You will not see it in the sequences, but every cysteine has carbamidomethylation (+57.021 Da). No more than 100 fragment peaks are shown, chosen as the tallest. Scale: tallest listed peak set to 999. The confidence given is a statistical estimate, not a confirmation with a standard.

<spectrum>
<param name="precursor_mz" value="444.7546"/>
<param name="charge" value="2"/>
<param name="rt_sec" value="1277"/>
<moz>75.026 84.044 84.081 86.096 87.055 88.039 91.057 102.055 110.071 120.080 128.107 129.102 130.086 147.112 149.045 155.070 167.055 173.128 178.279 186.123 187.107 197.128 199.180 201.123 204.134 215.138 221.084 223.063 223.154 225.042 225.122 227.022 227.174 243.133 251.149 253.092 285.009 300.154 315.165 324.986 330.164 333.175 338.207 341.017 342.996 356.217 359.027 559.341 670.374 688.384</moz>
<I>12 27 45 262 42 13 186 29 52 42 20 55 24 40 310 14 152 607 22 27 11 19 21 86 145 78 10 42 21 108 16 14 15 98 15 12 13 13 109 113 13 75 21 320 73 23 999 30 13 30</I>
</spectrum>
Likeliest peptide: SLELLEGK
Certainty: 98%
Mods: none | Molecular formula: C39H69N9O14 | Calculated mass: 887.4964 Da | Precursor error: -2.0 ppm | Precursor neutral mass: 887.495 Da | Termini: one end was not made by the enzyme
Ions assigned: 84.044: E-H2O immonium, 84.081: K-NH3 immonium, 86.096: L/I immonium, 102.055: E immonium, 129.102: y1-H2O, 130.086: y1-NH3, 147.112: y1, 173.128: a2, 186.123: y2-H2O, 187.107: y2-NH3, 201.123: b2, 204.134: y2, 300.154: int. LEG, 315.165: y3-H2O, 330.164: b3, 333.175: y3, 338.207: int. LEL-H2O, 356.217: int. LEL, 559.341: y5, 670.374: y6-H2O, 688.384: y6

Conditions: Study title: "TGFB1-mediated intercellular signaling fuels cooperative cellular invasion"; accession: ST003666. Organism(s): Homo sapiens. Sample details: material: conditioned medium; strain: leader subpopulation. Protease for the digest: trypsin. Precursors were fragmented using HCD; instrument: Thermo Orbitrap Fusion Lumos Tribrid.